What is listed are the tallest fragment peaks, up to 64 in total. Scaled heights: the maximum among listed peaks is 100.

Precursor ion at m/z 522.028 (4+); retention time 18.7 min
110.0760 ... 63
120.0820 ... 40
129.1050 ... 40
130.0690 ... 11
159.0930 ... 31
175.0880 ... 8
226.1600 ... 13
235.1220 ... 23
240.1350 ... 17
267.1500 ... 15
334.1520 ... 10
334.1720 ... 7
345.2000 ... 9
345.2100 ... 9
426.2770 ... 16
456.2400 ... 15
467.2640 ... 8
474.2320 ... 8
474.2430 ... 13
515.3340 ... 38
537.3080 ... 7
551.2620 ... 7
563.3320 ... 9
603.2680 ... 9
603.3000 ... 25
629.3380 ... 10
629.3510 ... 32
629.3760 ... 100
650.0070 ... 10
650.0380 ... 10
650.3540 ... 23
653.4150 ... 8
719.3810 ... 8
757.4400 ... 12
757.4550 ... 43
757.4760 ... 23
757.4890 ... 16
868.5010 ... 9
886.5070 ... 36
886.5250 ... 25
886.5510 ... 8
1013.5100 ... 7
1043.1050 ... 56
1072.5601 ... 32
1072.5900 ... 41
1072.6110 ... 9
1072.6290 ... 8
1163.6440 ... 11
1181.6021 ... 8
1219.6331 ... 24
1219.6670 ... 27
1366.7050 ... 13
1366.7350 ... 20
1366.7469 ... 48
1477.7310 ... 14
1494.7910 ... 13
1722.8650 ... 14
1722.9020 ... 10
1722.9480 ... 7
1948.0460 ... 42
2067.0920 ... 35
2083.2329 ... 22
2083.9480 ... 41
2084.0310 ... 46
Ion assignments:
- y5, 515.3340
- y6, 629.3760
- y7, 757.4760
- y8, 886.5070
- y9, 1072.5900
- y10, 1219.6670
- y11, 1366.7350
- y11 3+, 456.2400
- y12, 1494.7910
- y14, 1722.9020
- y16, 1948.0460
- y16 3+, 650.0070
- b2, 235.1220
- b6, 719.3810
- b8, 1013.5100
- y8-H2O, 868.5010
- y12-NH3, 1477.7310
- b3-H2O, 345.2000
- b4-H2O, 474.2430
- b9-H2O, 1181.6021
- F immonium, 120.0820
- W immonium, 159.0930
Peptide call: HPKEVQFFWEKNGRLLG (0.99)
PTMs: none | Molecular formula: C98H145N27O24 | Theoretical neutral mass: 2084.0956 Da | Bonds covered: 11 of 16 | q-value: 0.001 | Taxon: Homo sapiens | Precursor neutral mass: 2084.083 Da | Order not fixed by the main ion series: E4-V5, G13-G17

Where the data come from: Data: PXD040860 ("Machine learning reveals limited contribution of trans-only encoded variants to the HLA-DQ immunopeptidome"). Sample origin: Homo sapiens. The sample: run type: fraction series; strain: IHW09072; material: HLA-homozygous B lymphoblastoid cells; medium: RPMI with 15% fetal bovine serum and sodium pyruvate; extract: HLA-DQ-bound peptides (SPVL3 antibody affinity eluate); fraction: RP-HPLC fraction 23. The experiment did not involve protease digestion of the sample. The instrument was TripleTOF 5600.